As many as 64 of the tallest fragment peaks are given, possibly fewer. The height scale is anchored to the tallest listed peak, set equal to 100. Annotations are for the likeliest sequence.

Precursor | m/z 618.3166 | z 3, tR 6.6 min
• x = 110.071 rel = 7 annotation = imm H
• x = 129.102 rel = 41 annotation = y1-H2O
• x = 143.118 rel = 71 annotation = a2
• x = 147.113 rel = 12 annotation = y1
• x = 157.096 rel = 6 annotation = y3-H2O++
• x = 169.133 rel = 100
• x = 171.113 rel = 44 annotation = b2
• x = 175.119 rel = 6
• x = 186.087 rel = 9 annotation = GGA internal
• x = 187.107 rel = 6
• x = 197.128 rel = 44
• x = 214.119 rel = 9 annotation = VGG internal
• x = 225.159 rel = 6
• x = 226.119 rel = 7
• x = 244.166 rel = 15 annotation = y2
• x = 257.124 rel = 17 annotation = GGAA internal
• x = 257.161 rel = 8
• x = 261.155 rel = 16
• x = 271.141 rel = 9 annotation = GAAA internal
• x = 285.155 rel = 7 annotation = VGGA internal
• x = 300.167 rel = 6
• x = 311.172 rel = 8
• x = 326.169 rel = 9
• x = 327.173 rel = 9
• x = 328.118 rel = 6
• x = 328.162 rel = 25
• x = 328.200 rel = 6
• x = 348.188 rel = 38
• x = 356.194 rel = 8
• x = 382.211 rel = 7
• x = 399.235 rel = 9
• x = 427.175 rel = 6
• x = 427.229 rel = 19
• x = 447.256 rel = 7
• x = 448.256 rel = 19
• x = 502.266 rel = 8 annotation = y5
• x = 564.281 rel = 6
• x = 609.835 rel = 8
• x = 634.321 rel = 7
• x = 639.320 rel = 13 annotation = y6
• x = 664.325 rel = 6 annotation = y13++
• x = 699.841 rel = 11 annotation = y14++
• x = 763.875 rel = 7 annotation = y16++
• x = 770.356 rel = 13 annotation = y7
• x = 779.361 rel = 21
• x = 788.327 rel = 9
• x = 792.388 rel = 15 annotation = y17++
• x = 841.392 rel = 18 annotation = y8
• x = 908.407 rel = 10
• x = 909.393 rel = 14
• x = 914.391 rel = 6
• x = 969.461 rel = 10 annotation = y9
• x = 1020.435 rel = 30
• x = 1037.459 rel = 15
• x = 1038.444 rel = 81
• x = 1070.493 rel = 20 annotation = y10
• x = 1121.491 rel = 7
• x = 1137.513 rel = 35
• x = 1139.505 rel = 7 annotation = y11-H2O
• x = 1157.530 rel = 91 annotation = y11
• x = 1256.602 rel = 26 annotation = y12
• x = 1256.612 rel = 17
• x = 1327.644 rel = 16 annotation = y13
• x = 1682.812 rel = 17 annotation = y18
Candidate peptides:
1. AVVGGAAAVSTQAMHNGSPK [almost certain]
Mods: none
Formula: C77H129N25O26S
Monoisotopic mass: 1851.9261 Da
Precursor error: +1.0 ppm
Explained intensity: 45%
Bonds covered: 15 of 19
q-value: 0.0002
Measured neutral mass: 1851.928 Da

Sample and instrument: Proteolytic enzyme: trypsin. Analysis was carried out on Orbitrap Fusion Lumos.